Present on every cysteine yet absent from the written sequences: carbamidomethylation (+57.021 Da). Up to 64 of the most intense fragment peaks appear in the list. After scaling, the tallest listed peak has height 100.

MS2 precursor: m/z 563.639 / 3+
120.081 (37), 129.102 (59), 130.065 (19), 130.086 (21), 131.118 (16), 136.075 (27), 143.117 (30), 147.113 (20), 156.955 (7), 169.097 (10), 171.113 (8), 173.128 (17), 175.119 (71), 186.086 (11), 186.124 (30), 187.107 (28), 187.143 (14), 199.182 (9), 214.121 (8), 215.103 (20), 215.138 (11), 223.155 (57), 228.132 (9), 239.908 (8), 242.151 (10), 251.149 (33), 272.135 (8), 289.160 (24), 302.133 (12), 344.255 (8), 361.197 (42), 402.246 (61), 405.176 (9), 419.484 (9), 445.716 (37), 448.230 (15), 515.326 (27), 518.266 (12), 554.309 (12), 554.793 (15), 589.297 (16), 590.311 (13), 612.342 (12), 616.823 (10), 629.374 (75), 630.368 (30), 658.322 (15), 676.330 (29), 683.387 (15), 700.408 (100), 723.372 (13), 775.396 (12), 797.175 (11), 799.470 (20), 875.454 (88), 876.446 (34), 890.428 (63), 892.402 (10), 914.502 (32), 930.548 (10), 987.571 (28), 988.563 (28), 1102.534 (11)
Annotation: int(VA-CO) (143.117) | int(SV-H2O) (169.097) | int(VA) (171.113) | y1+ (175.119) | int(AN) (186.086) | int(SV) (187.107) | int(VD) (215.103) | int(NL) (228.132) | y2-NH3+ (272.135) | y2+ (289.160) | int(SVD) (302.133) | y3+ (402.246) | b3+ (405.176) | b8++ (445.716) | y4+ (515.326) | b4+ (518.266) | b5+ (589.297) | y5-NH3+ (612.342) | y5+ (629.374) | b6-H2O+ (658.322) | b6+ (676.330) | y6-NH3+ (683.387) | y6+ (700.408) | b7+ (775.396) | y7+ (799.470) | b8+ (890.428) | y8+ (914.502)
Rank 1: M[+15.9949]KEIASVDVANLINR (0.98)
Chemical formula: C71H125N21O24S
Calculated mass: 1687.8927 Da
Share of listed intensity explained: 49%
Backbone bonds with an ion: 12 of 14
From protein: Response regulator aspartate phosphatase (BATR1942_09930, A0ABN3ZBF2)
Neutral mass: 1687.895 Da

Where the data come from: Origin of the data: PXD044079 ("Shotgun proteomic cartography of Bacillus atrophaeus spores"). Organism of origin: Bacillus atrophaeus ATCC 9372. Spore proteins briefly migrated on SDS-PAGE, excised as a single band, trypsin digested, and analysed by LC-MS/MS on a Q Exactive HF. Sample details: strain: ATCC 9372; material: spores; extract: SDS-PAGE single band, trypsin digest. Cleaved with trypsin. Mass spectrometer: Q Exactive HF.